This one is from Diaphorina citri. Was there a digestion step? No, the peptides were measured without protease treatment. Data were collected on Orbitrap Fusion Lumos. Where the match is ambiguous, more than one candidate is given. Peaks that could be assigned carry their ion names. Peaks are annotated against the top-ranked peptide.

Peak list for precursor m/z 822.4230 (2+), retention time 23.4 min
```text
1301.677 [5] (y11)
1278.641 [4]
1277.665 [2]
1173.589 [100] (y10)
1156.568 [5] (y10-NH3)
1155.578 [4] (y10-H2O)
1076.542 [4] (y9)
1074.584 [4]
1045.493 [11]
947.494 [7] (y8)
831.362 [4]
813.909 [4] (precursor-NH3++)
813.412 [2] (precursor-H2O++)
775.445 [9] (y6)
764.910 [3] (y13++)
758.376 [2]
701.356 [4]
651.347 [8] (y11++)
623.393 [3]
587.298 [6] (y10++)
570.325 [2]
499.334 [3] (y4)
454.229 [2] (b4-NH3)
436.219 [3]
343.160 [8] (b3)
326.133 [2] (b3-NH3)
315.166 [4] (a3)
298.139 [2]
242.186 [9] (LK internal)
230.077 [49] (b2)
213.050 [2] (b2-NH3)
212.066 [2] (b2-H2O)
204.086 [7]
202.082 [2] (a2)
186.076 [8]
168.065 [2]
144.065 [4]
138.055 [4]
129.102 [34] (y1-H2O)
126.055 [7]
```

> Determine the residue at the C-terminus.
Lysine (K)

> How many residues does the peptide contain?
14 amino acid residues.

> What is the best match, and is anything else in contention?
DNLKPEGDFERPVK
Match probability: 99%

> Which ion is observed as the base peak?
Ion y10 is the peak at m/z 1173.589: the last 10 residues (PEGDFERPVK), charge 1+.

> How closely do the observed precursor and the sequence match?
The calculated value is m/z 822.4230, and the resulting error is 0.0 ppm.

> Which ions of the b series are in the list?
b2 and b3.